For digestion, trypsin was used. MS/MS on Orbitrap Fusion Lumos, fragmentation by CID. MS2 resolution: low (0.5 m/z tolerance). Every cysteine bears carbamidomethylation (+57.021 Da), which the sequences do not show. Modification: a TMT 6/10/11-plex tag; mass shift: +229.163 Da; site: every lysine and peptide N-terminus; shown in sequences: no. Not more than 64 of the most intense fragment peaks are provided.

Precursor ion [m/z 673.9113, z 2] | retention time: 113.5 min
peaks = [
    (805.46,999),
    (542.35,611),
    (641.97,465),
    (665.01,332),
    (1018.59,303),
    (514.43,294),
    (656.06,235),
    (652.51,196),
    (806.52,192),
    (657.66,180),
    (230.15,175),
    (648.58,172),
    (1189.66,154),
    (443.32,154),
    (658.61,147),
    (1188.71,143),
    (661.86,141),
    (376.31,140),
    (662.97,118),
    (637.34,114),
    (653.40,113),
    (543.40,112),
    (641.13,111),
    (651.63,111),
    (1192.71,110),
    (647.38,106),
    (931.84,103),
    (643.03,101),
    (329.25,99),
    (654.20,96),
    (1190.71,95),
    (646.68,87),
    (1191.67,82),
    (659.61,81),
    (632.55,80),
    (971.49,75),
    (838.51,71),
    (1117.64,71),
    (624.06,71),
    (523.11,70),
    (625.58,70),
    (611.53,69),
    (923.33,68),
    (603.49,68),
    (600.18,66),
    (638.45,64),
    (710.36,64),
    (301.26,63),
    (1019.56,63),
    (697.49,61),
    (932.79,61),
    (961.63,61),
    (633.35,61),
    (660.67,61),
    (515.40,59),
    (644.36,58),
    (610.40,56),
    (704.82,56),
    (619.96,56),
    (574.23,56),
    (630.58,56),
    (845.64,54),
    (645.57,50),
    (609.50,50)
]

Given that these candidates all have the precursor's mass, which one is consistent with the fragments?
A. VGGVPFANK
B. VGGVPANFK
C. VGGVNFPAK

B
The b and y ions that match come to 8 for A, 11 for B and 9 for C.

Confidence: 99%
Fragment matches:
376.31,y(1)
637.34,y(3)
805.46,y(5)
961.63,y(7)
1018.59,y(8)
329.25,b(1)
443.32,b(3)
542.35,b(4)
710.36,b(6)
971.49,b(8)
301.26,a(1)
665.01,precursor-H2O++
543.40,b(4) isotope
1019.56,y(8) isotope